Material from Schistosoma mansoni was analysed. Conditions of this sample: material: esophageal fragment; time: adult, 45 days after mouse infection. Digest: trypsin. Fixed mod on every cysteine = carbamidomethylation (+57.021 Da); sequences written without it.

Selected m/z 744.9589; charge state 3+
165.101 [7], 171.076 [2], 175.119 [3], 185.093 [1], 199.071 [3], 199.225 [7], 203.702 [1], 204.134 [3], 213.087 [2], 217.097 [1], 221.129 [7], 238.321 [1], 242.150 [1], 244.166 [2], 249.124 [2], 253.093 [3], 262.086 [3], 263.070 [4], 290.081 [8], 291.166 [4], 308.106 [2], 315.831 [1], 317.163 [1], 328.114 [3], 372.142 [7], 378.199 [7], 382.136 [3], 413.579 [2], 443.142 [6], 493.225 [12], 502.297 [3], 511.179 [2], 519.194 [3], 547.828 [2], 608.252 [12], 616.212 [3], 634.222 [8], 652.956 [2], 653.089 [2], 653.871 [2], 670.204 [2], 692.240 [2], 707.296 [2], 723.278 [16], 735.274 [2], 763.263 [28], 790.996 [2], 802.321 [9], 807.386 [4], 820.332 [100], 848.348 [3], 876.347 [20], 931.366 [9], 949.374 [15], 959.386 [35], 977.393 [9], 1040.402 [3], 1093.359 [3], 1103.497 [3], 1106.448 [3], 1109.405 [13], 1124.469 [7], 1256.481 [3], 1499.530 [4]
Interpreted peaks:
  185.093 internal-PD-CO
  204.134 y2+
  213.087 internal-PD
  221.129 internal-TF-CO
  249.124 internal-TF
  253.093 b2+
  262.086 internal-CE-CO
  290.081 internal-CE
  291.166 y3+
  308.106 internal-FC
  328.114 internal-PDD
  372.142 b3-H2O+
  378.199 y4+
  382.136 b6++
  443.142 internal-PDDD
  493.225 y5+
  511.179 internal-HEDE
  519.194 b4+
  608.252 y6+
  616.212 b5-H2O+
  634.222 b5+
  723.278 y7+
  735.274 a6+
  763.263 b6+
  802.321 y8-H2O+
  820.332 y8+
  848.348 a7+
  876.347 b7+
  931.366 y9-H2O+
  949.374 y9+
  959.386 b8-H2O+
  977.393 b8+
  1106.448 b9-H2O+
  1109.405 y10+
  1124.469 b9+
  1256.481 y11+
Match: HDHEDELTFCEPDDDSSGK (0.99)
Mass error: -0.0 ppm; Intensity explained: 83%; Source protein: Putative endoplasmic reticulum oxidoreductin 1 (ERO1) (A0A3Q0KKU1); Species: Schistosoma mansoni; Observed mass: 2231.855 Da; Stretches of unproven order: H1-D2, H3-E4, G18-K19